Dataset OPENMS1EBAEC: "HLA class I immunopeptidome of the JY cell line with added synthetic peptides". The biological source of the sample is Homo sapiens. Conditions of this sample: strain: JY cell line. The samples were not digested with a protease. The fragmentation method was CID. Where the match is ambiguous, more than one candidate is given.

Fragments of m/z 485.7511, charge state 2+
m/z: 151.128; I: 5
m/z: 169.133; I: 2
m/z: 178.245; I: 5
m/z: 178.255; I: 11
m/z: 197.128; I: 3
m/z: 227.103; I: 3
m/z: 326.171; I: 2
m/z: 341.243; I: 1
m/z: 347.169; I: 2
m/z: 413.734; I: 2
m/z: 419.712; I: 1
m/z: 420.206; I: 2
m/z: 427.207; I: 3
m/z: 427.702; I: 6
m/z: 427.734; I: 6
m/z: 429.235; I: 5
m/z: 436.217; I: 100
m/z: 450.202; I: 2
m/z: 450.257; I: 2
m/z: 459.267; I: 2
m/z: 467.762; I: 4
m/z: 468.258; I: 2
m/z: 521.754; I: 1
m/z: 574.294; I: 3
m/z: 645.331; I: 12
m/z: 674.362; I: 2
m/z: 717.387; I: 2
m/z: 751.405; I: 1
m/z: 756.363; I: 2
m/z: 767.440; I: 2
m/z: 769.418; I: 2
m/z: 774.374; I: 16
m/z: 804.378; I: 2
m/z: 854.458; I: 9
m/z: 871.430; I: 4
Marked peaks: 459.267: y4 | 574.294: y5 | 645.331: y6 | 774.374: y7 | 871.430: y8 | 436.217: y8^2+ | 197.128: b2 | 326.171: b3 | 420.206: b8^2+ | 756.363: y7-H2O | 427.207: y8-H2O^2+ | 427.702: y8-NH3^2+ | 169.133: a2 | 227.103: int. PE
Putative peptide: VPEADRNGL
Estimated confidence: firm, 99%
PTMs: none | Molecular formula: C40H67N13O15 | Intensity explained: 69% | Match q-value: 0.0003 | Protein: Protein sidekick-2 (SDK2, Q58EX2) | Protein positions: 1223-1231 | Observed mass: 969.488 Da | Order taken from the database: R6-G8